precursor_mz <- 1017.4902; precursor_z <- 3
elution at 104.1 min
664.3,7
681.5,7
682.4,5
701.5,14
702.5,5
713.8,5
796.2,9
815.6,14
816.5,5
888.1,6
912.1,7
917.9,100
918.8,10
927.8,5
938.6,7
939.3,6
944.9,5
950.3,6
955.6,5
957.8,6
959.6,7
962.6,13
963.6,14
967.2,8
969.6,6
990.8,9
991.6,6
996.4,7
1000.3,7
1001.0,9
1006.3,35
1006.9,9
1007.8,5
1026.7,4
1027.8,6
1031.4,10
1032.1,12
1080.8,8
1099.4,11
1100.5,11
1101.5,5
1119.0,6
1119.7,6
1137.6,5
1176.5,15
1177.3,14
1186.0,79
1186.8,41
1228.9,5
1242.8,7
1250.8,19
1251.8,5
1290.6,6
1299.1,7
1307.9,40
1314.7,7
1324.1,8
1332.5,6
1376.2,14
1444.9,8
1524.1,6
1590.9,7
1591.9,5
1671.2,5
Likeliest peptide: WNHNEPLVGQTALFESGAHFNPSQGFR(+10.01) (confidence 0.99)
PTMs: a heavy SILAC label on R27 | Precursor mass error: +1.0 ppm | Share of listed intensity explained: 43% | Cleavages seen: 11 of 26 | Protein: Uncharacterized protein (NWMN_2045, A0A0H3K9S4) | Order not fixed by the main ion series: W1-N2, H3-E5, P6-L7, G9-Q10, A12-L13, F14-E15, S16-H19, P22-R27
Marked peaks:
681.5  b5+
701.5  y6+
702.5  y6+ iso1
796.2  y14++
815.6  y7+
816.5  y7+ iso1
888.1  y16++
917.9  y25+++
938.6  y17++
962.6  y8+
990.8  b8+
991.6  b8+ iso1
1031.4  y19++
1080.8  y20++
1186.0  y22++
1314.7  y12+
1376.2  y25++
1590.9  y14+
1591.9  y14+ iso1

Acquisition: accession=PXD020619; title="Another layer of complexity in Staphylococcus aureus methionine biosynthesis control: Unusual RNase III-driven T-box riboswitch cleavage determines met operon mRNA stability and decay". Taxonomy: Staphylococcus aureus subsp. aureus str. Newman. The proteins had been digested by trypsin. Fragmentation | CID. Expect fragment mass errors of up to 0.5 m/z.